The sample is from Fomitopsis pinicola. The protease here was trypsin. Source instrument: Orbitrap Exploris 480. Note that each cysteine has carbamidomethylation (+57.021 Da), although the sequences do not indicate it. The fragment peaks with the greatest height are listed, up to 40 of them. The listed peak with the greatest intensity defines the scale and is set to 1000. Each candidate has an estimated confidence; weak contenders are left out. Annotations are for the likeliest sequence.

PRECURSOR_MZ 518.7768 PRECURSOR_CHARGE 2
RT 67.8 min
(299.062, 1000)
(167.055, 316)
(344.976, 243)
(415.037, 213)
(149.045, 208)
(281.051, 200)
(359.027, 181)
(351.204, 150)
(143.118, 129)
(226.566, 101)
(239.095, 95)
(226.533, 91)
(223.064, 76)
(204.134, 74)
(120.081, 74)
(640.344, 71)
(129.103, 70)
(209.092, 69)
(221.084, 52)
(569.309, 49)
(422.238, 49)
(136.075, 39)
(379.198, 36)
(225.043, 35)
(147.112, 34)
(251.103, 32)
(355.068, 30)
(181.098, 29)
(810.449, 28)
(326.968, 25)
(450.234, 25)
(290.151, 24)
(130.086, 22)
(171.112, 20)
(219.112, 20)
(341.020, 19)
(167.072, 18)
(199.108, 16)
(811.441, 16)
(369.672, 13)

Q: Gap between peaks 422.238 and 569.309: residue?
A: Measured gap 147.071 versus residue mass 147.068: a match to phenylalanine (F).

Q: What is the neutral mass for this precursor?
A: 1035.539 Da, obtained as 2 × (m/z − 1.00728).

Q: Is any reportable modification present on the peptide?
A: No modifications to list.

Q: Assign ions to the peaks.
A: 147.112 is y1 +K; 204.134 is y2 +G; 351.204 is y3 +F; 422.238 is y4 +A; 569.309 is y5 +F; 640.344 is y6 +A; 810.449 is y8 +GL; 129.103 is y1-H2O; 130.086 is y1-NH3; 209.092 is b2-H2O; 379.198 is b4-H2O; 450.234 is b5-H2O; 199.108 is a2; 120.081 is Imm-F

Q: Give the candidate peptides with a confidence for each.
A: EPGLAFAFGK
Confidence in the match: 99%

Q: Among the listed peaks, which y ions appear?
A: y1, y2, y3, y4, y5, y6 and y8.